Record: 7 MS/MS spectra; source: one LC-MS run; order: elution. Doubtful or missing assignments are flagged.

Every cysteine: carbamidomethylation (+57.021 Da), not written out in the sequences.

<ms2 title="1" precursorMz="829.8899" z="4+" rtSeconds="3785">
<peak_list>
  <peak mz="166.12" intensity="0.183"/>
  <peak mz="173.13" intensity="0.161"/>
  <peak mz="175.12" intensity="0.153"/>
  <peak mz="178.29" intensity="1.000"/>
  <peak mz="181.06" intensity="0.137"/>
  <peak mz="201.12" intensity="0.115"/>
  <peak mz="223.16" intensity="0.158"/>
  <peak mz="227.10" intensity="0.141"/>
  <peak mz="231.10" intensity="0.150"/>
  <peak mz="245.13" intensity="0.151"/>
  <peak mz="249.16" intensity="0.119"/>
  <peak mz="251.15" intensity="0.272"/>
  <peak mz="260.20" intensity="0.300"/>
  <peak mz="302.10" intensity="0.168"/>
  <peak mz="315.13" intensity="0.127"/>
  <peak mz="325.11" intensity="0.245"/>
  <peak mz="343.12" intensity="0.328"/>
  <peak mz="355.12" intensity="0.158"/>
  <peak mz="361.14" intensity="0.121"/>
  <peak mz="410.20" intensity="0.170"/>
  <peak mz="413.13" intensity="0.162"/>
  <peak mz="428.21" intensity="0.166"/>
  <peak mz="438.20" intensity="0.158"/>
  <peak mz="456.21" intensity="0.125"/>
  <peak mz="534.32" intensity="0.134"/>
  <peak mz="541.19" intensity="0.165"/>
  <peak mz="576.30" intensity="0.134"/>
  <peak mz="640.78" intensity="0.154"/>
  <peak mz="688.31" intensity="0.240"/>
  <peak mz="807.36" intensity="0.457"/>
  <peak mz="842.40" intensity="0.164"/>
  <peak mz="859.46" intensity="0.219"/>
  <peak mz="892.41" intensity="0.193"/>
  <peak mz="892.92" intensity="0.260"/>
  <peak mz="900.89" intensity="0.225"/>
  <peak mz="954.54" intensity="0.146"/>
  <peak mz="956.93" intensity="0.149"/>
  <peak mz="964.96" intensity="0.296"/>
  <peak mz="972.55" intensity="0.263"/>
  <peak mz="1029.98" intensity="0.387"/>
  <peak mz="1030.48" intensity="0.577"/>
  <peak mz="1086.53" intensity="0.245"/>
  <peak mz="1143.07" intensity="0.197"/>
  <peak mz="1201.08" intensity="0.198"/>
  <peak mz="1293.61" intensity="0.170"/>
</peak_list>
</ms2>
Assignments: 260.20: y(2) | 576.30: y(5) | 842.40: y(7) | 1029.98: y(16)++ | 1086.53: y(17)++ | 1143.07: y(18)++ | 1293.61: y(21)++ | 361.14: b(4) | 688.31: y(6)-NH3 | 343.12: b(4)-H2O | 456.21: b(5)-H2O | 302.10: internal DAD | 315.13: internal QDA | 1030.48: y(16)++ isotope
Candidate peptides:
#1 ESGSIEQDADLIMFIYRDEVYHENSDLK (confidence 0.90)
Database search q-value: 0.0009 | Protein's organism: Escherichia coli

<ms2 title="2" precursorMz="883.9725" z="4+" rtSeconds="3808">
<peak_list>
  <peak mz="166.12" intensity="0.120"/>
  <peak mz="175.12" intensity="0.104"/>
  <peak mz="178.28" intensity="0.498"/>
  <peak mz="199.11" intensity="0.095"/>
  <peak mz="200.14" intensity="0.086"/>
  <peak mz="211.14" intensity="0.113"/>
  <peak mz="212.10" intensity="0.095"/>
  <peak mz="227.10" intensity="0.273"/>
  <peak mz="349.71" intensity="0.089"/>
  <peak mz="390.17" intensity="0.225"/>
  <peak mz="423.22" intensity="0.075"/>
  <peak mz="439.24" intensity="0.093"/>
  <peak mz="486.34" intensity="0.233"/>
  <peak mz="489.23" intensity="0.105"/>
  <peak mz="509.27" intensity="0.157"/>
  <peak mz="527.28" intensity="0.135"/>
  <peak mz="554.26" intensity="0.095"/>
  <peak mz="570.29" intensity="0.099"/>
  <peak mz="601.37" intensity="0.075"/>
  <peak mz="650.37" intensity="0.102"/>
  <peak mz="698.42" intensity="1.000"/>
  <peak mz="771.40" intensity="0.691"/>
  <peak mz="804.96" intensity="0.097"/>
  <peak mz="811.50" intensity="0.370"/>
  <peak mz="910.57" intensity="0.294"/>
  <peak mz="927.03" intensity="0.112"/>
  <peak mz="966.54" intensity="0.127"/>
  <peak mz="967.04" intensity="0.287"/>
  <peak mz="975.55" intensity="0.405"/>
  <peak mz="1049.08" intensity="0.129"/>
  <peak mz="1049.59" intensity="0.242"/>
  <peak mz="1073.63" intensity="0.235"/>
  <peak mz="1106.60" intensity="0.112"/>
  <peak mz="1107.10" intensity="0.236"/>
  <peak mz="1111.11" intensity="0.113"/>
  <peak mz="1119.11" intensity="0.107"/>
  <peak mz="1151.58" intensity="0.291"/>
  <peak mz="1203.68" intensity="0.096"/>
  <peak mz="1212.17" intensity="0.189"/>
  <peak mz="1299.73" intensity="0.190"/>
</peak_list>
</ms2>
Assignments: 175.12: y(1) | 486.34: y(4) | 601.37: y(5) | 698.42: y(6) | 349.71: y(6)++ | 811.50: y(7) | 910.57: y(8) | 1073.63: y(9) | 1299.73: y(11) | 650.37: y(11)++ | 527.28: b(5) | 509.27: b(5)-H2O | 390.17: internal PEY | 439.24: internal RPGQ | 489.23: internal PEYV
Candidate peptides:
#1 EAVNLIQSLDPRPGQSIQTGEPEYVIPDVLVR (confidence 0.90)
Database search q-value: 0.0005 | Protein's organism: Escherichia coli

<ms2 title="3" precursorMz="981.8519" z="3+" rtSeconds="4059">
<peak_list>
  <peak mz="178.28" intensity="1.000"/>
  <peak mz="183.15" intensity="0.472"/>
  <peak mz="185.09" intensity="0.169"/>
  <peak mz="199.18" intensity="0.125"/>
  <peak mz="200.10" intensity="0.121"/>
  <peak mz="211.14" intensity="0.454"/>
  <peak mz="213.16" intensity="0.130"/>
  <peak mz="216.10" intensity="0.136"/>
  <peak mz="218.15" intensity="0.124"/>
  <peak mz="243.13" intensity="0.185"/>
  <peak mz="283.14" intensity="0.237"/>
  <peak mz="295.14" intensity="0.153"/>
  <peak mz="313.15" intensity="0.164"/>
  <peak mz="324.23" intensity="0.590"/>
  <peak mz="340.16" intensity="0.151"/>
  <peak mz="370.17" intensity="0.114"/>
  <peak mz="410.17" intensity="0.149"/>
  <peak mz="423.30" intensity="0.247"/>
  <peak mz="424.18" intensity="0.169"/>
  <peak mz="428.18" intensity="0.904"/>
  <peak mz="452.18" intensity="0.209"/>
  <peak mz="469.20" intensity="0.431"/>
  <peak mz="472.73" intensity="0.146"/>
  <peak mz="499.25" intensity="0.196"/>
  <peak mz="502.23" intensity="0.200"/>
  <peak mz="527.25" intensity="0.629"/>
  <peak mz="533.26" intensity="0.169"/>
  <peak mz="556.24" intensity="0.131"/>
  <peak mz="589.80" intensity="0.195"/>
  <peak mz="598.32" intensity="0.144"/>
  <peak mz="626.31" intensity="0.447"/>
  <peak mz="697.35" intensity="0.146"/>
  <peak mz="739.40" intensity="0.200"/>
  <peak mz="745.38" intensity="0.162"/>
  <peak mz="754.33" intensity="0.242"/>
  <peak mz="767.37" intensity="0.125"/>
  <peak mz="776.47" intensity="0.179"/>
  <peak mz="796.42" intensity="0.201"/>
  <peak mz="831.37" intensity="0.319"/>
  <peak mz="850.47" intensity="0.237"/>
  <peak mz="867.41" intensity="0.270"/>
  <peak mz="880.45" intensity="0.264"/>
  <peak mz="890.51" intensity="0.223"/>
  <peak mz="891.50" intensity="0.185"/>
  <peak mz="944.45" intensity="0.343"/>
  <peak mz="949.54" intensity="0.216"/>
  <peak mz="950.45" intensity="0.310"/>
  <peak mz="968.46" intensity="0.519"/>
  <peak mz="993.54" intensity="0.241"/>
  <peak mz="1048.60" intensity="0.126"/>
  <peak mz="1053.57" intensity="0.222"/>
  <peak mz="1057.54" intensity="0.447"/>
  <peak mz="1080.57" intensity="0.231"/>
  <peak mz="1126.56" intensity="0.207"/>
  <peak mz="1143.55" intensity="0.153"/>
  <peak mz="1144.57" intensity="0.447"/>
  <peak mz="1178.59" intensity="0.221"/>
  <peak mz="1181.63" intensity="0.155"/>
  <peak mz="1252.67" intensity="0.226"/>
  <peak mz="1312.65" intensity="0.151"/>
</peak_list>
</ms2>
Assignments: 218.15: y(2) | 776.47: y(7) | 890.51: y(8) | 1053.57: y(9) | 1181.63: y(10) | 1252.67: y(11) | 216.10: b(2) | 754.33: b(6) | 867.41: b(7) | 968.46: b(8) | 533.26: b(9)++ | 1178.59: b(10) | 589.80: b(10)++ | 950.45: b(8)-H2O | 745.38: b(13)-H2O++ | 324.23: internal PIL
Candidate peptides:
#1 SQHCLQLTPILESLAAQYNGQFILAK (confidence 0.90)
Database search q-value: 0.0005 | Protein's organism: Escherichia coli

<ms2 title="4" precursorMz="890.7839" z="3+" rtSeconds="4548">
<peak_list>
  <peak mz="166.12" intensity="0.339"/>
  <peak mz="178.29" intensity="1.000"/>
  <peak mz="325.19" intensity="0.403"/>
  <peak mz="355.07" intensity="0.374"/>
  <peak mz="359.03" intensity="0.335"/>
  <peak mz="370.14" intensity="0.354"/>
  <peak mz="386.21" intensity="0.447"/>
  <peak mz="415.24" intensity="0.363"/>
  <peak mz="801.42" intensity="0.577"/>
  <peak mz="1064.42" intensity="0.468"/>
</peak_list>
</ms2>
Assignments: 386.21: y(4) | 1064.42: y(10) | 801.42: b(7) | 325.19: internal PIN
Candidate peptides:
#1 M(ox)VAELQLPINVIGVLAGCENM(ox)PGGR (confidence 0.60)

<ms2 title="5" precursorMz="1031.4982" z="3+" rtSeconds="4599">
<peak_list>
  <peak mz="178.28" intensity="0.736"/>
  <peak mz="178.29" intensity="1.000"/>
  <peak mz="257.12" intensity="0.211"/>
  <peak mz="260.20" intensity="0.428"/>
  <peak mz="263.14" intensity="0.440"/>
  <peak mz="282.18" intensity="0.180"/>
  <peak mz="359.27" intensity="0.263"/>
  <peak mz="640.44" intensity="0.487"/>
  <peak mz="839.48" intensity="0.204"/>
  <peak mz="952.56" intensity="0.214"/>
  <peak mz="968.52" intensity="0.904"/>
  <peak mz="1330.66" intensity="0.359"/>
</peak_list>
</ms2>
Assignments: 260.20: y(2) | 359.27: y(3) | 640.44: y(6) | 1330.66: y(12) | 257.12: b(3) | 282.18: internal PIA
Candidate peptides:
#1 AANAFDVDGETAAMLVSVAM(ox)NDDQPIAVLK (confidence 0.60)

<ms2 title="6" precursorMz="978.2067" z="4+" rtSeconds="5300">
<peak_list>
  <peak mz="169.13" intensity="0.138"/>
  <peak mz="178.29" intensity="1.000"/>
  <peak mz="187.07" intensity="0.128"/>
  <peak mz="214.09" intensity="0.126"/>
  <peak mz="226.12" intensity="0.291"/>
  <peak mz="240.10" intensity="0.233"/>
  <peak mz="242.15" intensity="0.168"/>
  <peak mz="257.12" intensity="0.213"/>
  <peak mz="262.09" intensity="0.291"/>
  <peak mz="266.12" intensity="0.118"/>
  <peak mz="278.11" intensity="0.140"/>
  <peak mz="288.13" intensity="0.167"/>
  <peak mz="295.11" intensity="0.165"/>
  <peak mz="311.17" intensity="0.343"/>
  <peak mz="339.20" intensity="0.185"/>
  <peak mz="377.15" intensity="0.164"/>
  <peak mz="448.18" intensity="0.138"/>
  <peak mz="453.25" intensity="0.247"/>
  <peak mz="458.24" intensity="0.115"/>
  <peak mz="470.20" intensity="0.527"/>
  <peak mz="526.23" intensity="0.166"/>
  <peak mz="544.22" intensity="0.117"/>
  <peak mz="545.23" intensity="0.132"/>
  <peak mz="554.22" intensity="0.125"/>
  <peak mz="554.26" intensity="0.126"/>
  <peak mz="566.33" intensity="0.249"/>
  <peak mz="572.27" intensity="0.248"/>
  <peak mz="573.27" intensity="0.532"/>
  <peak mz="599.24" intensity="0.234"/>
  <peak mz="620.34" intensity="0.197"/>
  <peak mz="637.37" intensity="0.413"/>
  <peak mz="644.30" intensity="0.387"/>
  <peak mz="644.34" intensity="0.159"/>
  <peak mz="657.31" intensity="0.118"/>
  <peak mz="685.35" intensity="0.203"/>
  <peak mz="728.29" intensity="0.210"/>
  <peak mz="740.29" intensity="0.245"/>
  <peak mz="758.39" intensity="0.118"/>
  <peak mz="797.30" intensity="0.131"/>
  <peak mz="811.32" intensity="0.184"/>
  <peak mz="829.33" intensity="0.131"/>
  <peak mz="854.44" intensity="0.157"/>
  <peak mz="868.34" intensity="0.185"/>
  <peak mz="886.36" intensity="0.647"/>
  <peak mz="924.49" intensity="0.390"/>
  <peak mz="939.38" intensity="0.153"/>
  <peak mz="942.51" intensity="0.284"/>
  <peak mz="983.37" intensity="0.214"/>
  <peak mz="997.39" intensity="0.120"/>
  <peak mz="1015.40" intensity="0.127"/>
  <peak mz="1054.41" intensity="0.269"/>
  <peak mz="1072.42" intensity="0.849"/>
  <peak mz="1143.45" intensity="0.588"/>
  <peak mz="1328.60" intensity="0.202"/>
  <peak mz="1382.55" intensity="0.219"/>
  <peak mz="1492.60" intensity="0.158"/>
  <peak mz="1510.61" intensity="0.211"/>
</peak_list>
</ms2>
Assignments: 470.20: y(4) | 599.24: y(5) | 728.29: y(6) | 829.33: y(7) | 886.36: y(8) | 1015.40: y(9) | 1072.42: y(10) | 1143.45: y(11) | 644.34: b(6) | 758.39: b(7) | 942.51: b(9) | 187.07: y(2)-H2O | 811.32: y(7)-H2O | 868.34: y(8)-H2O | 997.39: y(9)-H2O | 1054.41: y(10)-H2O | 1382.55: y(13)-NH3 | 1510.61: y(14)-NH3 | 288.13: b(3)-H2O | 854.44: b(8)-NH3 | 924.49: b(9)-H2O | 226.12: internal PQ | 242.15: internal QL | 257.12: internal QQ | 262.09: internal M(ox)N | 266.12: internal HQ | 278.11: internal NY | 295.11: internal FM(ox) | 311.17: internal PVN | 339.20: internal PQL | 377.15: internal NFD | 448.18: internal NFDA | 453.25: internal PQLN | 458.24: internal PVNF | 566.33: internal PQLNL | 573.27: internal PVNFD | 637.37: internal PQLNLA | 644.30: internal PVNFDA
Candidate peptides:
#1 GTFPQLNLAPVNFDALFM(ox)NYLQQQAGEGTEEHQDA (confidence 0.90)
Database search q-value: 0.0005 | Protein's organism: Escherichia coli

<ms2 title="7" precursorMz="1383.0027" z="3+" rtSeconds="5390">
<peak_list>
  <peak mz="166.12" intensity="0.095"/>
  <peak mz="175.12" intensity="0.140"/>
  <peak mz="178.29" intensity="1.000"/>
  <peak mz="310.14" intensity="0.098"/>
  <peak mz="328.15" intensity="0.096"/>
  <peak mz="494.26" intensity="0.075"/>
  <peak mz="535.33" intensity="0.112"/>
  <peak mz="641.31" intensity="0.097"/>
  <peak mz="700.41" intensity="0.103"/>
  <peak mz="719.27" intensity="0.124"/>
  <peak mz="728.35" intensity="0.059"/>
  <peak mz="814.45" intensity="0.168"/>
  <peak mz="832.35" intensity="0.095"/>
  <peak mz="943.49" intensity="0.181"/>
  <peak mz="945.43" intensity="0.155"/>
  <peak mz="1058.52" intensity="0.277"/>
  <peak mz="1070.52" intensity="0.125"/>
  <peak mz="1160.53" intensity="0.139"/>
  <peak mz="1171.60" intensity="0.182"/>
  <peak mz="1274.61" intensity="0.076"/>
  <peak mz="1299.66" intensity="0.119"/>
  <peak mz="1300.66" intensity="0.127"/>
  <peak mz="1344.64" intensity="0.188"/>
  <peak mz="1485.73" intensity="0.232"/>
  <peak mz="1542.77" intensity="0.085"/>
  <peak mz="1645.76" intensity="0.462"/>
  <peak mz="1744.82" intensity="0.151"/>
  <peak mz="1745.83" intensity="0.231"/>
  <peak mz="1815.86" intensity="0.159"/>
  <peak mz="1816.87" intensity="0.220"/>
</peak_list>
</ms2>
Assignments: 175.12: y(1) | 700.41: y(6) | 814.45: y(7) | 943.49: y(8) | 1058.52: y(9) | 1171.60: y(10) | 1299.66: y(11) | 1485.73: y(13) | 1645.76: y(14) | 1744.82: y(15) | 1815.86: y(16) | 719.27: b(6) | 832.35: b(7) | 945.43: b(8) | 1160.53: b(11) | 1344.64: b(13) | 310.14: internal PET-H2O | 328.15: internal PET | 641.31: internal PETLAE | 1300.66: y(11) isotope | 1745.83: y(15) isotope | 1816.87: y(16) isotope
Candidate peptides:
#1 NEQM(ox)AELLSGALAPETLAESFIAVCGEQLDENGQNLIR (confidence 0.90)
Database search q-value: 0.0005 | Protein's organism: Escherichia coli

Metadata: Sample origin: Escherichia coli. The study develops and validates false-discovery-rate estimation for protein-protein interactions identified by crosslinking mass spectrometry in E. coli. In this dataset, complexes affinity-purified from E. coli K12 strains with endogenously SPA-tagged RpoB, NusG or YacL were crosslinked with the photoactivatable crosslinker sulfo-SDA. Crosslinked peptides were separated by size exclusion and acquired per fraction in duplicate injections to map the binding site of YacL on RNA polymerase. Anti-FLAG pulldown with TEV elution; sulfo-SDA crosslinking (50-1000 µM) with UV stimulation at 365 nm; LysC/trypsin digestion; Superdex peptide SEC fractionation; nanoLC on 50 cm EASY-Spray C18; Orbitrap Fusion Lumos DDA with HCD; xiSEARCH. Conditions of this sample: run type: fraction series; strain: K12; material: affinity pull-down eluate from cell lysate; genotype: SPA-tagged yacL; treatment: anti-FLAG pull-down, bait YacL; extract: sulfo-SDA crosslinked tryptic peptides, peptide size exclusion fraction; fraction: SEC fraction 06. Proteolysis: trypsin. MS/MS acquired on Orbitrap Fusion Lumos.